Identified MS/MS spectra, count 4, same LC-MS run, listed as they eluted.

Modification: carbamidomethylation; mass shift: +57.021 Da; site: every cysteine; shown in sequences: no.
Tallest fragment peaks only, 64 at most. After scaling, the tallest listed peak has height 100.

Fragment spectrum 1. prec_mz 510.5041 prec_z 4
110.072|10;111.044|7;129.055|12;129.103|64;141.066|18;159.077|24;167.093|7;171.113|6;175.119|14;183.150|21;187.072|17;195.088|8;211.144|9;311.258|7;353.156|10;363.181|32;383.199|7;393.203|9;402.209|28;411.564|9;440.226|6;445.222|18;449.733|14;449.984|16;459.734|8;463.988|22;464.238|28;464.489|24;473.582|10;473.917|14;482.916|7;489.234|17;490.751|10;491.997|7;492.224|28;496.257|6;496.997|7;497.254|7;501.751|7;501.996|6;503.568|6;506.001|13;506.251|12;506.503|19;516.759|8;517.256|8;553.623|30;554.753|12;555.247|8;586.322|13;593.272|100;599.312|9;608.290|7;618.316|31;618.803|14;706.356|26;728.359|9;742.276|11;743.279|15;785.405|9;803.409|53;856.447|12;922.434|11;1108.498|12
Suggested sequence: GEGHARPQSGMKPLTEGMR
Confidence: 0.99
Modifications: none
Observed mass: 2037.987 Da
Assigned peaks:
- 110.072: imm(H)
- 159.077: a2
- 167.093: internal-GH-CO
- 175.119: y1
- 183.150: internal-PL-CO
- 187.072: b2
- 195.088: internal-GH
- 211.144: internal-PL
- 363.181: y3
- 393.203: y7-H2O²⁺
- 402.209: y7²⁺
- 445.222: b13³⁺
- 449.733: y16⁴⁺
- 449.984: y16⁴⁺ 13C
- 463.988: y17⁴⁺
- 464.238: y17⁴⁺ 13C
- 464.489: y17⁴⁺ 13C2
- 482.916: b14³⁺
- 489.234: b10²⁺
- 492.224: y4
- 506.001: prec-H2O⁴⁺
- 506.251: prec-NH3⁴⁺
- 506.503: prec-NH3⁴⁺ 13C
- 553.623: y15³⁺
- 554.753: b11²⁺
- 593.272: y5
- 599.312: y16³⁺
- 608.290: b6
- 618.316: y17³⁺
- 618.803: b12²⁺
- 706.356: y6
- 785.405: y7-H2O
- 803.409: y7
- 1108.498: b11

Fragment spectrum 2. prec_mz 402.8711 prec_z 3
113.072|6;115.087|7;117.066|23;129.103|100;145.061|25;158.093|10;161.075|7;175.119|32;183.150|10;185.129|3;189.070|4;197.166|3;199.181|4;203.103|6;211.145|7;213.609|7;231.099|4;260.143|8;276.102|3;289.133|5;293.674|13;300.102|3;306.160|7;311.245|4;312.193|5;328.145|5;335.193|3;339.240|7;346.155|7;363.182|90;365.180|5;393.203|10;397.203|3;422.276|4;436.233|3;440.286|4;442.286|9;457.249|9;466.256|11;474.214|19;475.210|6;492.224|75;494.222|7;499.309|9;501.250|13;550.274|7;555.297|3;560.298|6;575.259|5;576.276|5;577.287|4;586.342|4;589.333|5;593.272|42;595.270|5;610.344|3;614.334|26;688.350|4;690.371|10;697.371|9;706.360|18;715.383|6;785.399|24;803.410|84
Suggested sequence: SGMKPLTEGMR
Confidence: 0.99
Modifications: none
Observed mass: 1205.591 Da
Assigned peaks:
- 117.066: a2
- 145.061: b2
- 158.093: y1-NH3
- 161.075: internal-GM-CO
- 175.119: y1
- 183.150: internal-PL-CO
- 189.070: internal-GM
- 203.103: internal-TE-CO
- 211.145: internal-PL
- 231.099: internal-TE
- 260.143: internal-MK
- 276.102: b3
- 289.133: y2-NH3
- 306.160: y2
- 312.193: internal-PLT
- 339.240: internal-KPL
- 346.155: y3-NH3
- 363.182: y3
- 393.203: y7-H2O²⁺
- 440.286: internal-KPLT
- 457.249: y8-H2O²⁺
- 466.256: y8²⁺
- 474.214: y4-H2O
- 492.224: y4
- 501.250: b5
- 575.259: y5-H2O
- 586.342: a6
- 593.272: y5
- 614.334: b6
- 688.350: y6-H2O
- 697.371: b7-H2O
- 706.360: y6
- 715.383: b7
- 785.399: y7-H2O
- 803.410: y7

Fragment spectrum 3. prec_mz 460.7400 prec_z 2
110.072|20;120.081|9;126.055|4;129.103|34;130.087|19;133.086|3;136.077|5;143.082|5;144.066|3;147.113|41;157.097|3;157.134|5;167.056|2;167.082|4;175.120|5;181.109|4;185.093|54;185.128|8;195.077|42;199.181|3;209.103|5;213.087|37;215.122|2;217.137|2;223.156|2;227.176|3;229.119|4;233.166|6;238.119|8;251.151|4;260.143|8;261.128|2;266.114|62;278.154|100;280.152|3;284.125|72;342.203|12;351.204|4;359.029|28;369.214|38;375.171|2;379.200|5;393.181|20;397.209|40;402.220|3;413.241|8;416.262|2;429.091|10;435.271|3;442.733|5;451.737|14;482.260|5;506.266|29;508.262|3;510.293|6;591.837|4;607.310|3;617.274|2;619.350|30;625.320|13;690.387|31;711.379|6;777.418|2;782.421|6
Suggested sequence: [Acetyl]-TSAILDMK
Confidence: 0.90
Modifications: acetylation on the N-terminus
Observed mass: 919.465 Da
Assigned peaks:
- 129.103: y1-H2O
- 130.087: y1-NH3
- 144.066: b1
- 147.113: y1
- 157.134: internal-AI-CO
- 185.128: internal-AI
- 199.181: internal-IL-CO
- 213.087: b2-H2O
- 227.176: internal-IL
- 229.119: internal-LD
- 260.143: y2-H2O
- 261.128: y2-NH3
- 278.154: y2
- 284.125: b3-H2O
- 342.203: internal-ILD
- 375.171: y3-H2O
- 393.181: y3
- 397.209: b4-H2O
- 413.241: internal-AILD
- 451.737: prec-H2O²⁺
- 506.266: y4
- 510.293: b5-H2O
- 619.350: y5
- 625.320: b6-H2O
- 690.387: y6
- 777.418: y7

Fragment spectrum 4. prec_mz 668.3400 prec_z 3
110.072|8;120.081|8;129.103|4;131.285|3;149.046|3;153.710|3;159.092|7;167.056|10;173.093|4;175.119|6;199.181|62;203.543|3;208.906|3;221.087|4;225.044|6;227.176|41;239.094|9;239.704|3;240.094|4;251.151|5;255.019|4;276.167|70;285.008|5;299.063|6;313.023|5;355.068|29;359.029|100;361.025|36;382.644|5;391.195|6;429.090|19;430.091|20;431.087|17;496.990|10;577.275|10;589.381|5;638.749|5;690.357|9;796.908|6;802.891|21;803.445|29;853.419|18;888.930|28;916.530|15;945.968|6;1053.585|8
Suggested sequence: ILATGSYDEHILLWDTR
Confidence: 0.90
Modifications: none
Observed mass: 2001.998 Da
Assigned peaks:
- 110.072: imm(H)
- 159.092: imm(W)
- 173.093: internal-AT
- 175.119: y1
- 199.181: a2
- 227.176: b2
- 251.151: internal-HI
- 276.167: y2
- 391.195: y3
- 577.275: y4
- 690.357: y5
- 802.891: y13²⁺
- 803.445: y6
- 853.419: y14²⁺
- 888.930: y15²⁺
- 916.530: y7
- 1053.585: y8

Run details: The biological source of the sample is Homo sapiens. For these spectra the fragmentation method was HCD.